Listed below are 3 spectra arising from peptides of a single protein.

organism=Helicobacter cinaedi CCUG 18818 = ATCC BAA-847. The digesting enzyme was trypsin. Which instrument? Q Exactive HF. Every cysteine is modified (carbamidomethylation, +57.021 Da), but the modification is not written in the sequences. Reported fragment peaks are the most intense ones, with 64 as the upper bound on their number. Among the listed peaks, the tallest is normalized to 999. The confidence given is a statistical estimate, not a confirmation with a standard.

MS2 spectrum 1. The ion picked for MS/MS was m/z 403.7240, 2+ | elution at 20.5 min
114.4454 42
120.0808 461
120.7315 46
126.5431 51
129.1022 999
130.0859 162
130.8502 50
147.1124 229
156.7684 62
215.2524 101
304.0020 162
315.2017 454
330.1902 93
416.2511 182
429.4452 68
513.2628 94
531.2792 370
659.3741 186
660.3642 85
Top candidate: FKDTPAK - 0.99
Fragment ions: 147.1124: y1; 315.2017: y3; 416.2511: y4; 531.2792: y5; 659.3741: y6; 330.1902: y6++; 129.1022: y1-H2O; 130.0859: y1-NH3; 513.2628: y5-H2O; 120.0808: immonium F

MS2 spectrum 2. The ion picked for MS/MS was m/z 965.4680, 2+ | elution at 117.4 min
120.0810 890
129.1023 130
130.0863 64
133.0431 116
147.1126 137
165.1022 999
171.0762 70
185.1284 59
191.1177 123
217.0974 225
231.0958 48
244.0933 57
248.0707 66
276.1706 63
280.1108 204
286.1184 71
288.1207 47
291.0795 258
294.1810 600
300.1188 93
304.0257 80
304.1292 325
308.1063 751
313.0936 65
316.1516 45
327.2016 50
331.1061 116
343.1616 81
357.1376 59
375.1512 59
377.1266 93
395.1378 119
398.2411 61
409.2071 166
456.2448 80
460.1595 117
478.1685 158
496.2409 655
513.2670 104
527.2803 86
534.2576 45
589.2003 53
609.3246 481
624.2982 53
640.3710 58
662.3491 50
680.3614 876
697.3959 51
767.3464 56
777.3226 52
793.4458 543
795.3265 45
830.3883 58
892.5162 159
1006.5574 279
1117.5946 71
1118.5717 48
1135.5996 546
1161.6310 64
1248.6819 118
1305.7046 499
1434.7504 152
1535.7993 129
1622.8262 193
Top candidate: FCSTEGIENVIALSDFK - 0.99
Fragment ions: 147.1126: y1; 294.1810: y2; 409.2071: y3; 496.2409: y4; 609.3246: y5; 680.3614: y6; 793.4458: y7; 892.5162: y8; 1006.5574: y9; 1135.5996: y10; 1248.6819: y11; 1305.7046: y12; 1434.7504: y13; 1535.7993: y14; 1622.8262: y15; 308.1063: b2; 395.1378: b3; 795.3265: b7; 129.1023: y1-H2O; 130.0863: y1-NH3; 276.1706: y2-H2O; 662.3491: y6-H2O; 1117.5946: y10-H2O; 1118.5717: y10-NH3; 377.1266: b3-H2O; 777.3226: b7-H2O; 280.1108: a2; 185.1284: IA internal; 231.0958: TE internal; 244.0933: EN internal; 248.0707: CS internal; 288.1207: TEG internal; 316.1516: LSD internal; 327.2016: NVI internal; 343.1616: ENV internal; 375.1512: STEG internal; 398.2411: NVIA internal; 456.2448: IENV internal; 120.0810: immonium F; 133.0431: immonium C(cam)

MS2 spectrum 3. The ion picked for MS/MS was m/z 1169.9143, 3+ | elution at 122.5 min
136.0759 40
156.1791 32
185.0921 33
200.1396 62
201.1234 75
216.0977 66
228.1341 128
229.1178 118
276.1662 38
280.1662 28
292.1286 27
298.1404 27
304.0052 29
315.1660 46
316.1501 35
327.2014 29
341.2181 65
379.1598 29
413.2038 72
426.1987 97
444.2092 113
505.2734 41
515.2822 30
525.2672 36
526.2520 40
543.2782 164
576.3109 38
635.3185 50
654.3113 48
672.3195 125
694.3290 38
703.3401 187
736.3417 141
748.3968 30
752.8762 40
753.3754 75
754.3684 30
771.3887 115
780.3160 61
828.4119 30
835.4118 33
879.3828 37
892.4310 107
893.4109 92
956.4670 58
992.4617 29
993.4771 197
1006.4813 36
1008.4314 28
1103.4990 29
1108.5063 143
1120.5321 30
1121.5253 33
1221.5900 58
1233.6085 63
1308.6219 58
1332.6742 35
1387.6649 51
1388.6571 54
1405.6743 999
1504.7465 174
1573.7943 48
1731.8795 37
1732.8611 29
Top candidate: DLSQVEVGGASESYQIINIVPSLDTGVCATQTR - 0.99
Fragment ions: 276.1662: y2; 505.2734: y4; 576.3109: y5; 736.3417: y6; 835.4118: y7; 892.4310: y8; 993.4771: y9; 1108.5063: y10; 1221.5900: y11; 1308.6219: y12; 1405.6743: y13; 703.3401: y13++; 1504.7465: y14; 752.8762: y14++; 1731.8795: y16; 229.1178: b2; 316.1501: b3; 444.2092: b4; 543.2782: b5; 672.3195: b6; 771.3887: b7; 828.4119: b8; 956.4670: b10; 1387.6649: y13-H2O; 1388.6571: y13-NH3; 694.3290: y13-H2O++; 298.1404: b3-H2O; 426.1987: b4-H2O; 525.2672: b5-H2O; 526.2520: b5-NH3; 654.3113: b6-H2O; 753.3754: b7-H2O; 754.3684: b7-NH3; 201.1234: a2; 515.2822: a5; 185.0921: PS internal; 200.1396: QV-CO internal; 216.0977: SQ internal; 228.1341: QV internal; 292.1286: YQ internal; 315.1660: SQV internal; 327.2014: NIV internal; 341.2181: IIN internal; 379.1598: SYQ internal; 413.2038: PSLD internal; 136.0759: immonium Y

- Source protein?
  Thiol peroxidase (tpx, A0AAI8MN53).

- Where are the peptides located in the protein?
  FKDTPAK (5-11), DLSQVEVGGASESYQIINIVPSLDTGVCATQTR (32-64), FCSTEGIENVIALSDFK (92-108).

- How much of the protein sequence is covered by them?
  Sequence coverage: 57/165 residues, 35%.